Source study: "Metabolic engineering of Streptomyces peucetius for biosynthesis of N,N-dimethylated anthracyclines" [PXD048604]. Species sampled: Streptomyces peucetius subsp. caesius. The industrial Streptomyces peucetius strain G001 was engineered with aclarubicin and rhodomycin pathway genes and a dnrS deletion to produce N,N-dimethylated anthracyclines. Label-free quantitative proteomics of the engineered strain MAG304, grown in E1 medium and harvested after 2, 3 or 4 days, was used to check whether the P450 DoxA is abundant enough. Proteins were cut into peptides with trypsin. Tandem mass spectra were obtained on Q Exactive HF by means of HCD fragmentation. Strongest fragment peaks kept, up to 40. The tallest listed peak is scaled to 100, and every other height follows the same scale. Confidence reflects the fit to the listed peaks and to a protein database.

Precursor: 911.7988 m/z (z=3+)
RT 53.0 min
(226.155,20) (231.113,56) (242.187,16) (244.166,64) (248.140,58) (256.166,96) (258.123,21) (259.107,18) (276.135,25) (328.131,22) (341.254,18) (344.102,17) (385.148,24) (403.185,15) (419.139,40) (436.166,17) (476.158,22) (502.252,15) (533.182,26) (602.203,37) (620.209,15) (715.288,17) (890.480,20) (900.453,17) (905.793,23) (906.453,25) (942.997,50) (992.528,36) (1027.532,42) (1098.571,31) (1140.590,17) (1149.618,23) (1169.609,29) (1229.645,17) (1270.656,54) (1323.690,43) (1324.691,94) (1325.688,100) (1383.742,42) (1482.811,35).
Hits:
1. QFC[+57.0215]GGSLVSDTVVLTAAHC[+57.0215]VTGTKPK (prob. 90%)
Modified residues: carbamidomethylation on C3 and carbamidomethylation on C19
Chemical formula: C117H193N33O38S2
Calculated mass: 2732.3626 Da
Precursor error: +4.4 ppm
Bonds covered: 12 of 25
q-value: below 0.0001
Identified fragments:
(226.155,20)[y2-H2O] (231.113,56)[unknown] (242.187,16)[unknown] (244.166,64)[y2] (248.140,58)[a2] (256.166,96)[unknown] (258.123,21)[b2-H2O] (259.107,18)[b2-NH3] (276.135,25)[b2] (328.131,22)[unknown] (341.254,18)[unknown] (344.102,17)[unknown] (385.148,24)[unknown] (403.185,15)[internal-VSDT] (419.139,40)[b3-NH3] (436.166,17)[b3] (476.158,22)[b4-NH3] (502.252,15)[unknown] (533.182,26)[b5-NH3] (602.203,37)[unknown] (620.209,15)[b6-NH3] (715.288,17)[unknown] (890.480,20)[y8] (900.453,17)[unknown] (905.793,23)[precursor-H2O³⁺] (906.453,25)[unknown] (942.997,50)[y18²⁺] (992.528,36)[y19²⁺] (1027.532,42)[y9] (1098.571,31)[y10] (1140.590,17)[unknown] (1149.618,23)[y23²⁺] (1169.609,29)[y11] (1229.645,17)[unknown] (1270.656,54)[y12] (1323.690,43)[unknown] (1324.691,94)[unknown] (1325.688,100)[unknown] (1383.742,42)[y13] (1482.811,35)[y14].